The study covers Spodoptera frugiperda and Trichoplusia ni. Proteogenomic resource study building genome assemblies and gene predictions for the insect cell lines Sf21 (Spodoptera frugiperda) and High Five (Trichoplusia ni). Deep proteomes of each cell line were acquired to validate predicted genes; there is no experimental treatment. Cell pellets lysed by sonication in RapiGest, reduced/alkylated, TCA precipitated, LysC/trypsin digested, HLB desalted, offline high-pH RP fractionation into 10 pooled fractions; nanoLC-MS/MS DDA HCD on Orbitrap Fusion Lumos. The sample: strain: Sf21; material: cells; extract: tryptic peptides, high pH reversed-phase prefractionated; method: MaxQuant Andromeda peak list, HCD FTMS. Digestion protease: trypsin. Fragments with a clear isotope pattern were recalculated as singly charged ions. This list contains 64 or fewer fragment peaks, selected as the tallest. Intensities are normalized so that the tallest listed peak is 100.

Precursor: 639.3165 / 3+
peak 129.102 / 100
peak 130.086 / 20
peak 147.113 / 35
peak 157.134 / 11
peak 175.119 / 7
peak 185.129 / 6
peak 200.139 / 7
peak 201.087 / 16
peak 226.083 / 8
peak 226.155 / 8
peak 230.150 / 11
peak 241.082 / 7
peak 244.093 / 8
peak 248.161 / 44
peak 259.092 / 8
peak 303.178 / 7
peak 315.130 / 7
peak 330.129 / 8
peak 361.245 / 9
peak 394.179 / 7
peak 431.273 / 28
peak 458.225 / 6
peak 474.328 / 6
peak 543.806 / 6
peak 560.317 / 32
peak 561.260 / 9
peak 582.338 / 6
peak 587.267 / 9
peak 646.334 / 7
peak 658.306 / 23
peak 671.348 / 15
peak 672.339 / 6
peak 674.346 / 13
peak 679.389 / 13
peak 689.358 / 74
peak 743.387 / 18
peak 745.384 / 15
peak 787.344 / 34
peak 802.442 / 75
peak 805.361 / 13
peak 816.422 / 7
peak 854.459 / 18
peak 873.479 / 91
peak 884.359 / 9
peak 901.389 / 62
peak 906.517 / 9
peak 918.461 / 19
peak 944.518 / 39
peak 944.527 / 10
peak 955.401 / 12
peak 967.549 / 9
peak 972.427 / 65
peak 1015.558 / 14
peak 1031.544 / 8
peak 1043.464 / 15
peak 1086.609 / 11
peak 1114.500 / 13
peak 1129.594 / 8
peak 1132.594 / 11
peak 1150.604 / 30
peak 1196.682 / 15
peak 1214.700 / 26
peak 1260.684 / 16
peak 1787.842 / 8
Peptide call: KAEEEAENAAALEEQRK [99%]
Modifications: none; Elemental formula: C78H130N24O32; Theoretical neutral mass: 1914.9283 Da; Error: -0.3 ppm; Intensity explained: 69%; Bonds covered: 14 of 16; Residues whose order the peaks leave open: Q15-R16
Fragment ions:
y1: 147.113
y3: 431.273
y4: 560.317
y5: 689.358
y6: 802.442
y7: 873.479
y8: 944.518
y9: 1015.558
y10: 1129.594
y16: 1787.842
b2: 200.139
b4: 458.225
b5: 587.267
b6: 658.306
b7: 787.344
b7^2+: 394.179
b8: 901.389
b9: 972.427
b10: 1043.464
b11: 1114.500
y1-H2O: 129.102
y1-NH3: 130.086
y5-H2O: 671.348
b8-NH3: 884.359
b9-NH3: 955.401
int. AL-CO: 157.134
int. AL: 185.129
int. AE: 201.087
int. EN-H2O: 226.083
int. EE-H2O: 241.082
int. EN: 244.093
int. EE: 259.092
int. AEN: 315.130
int. AEE: 330.129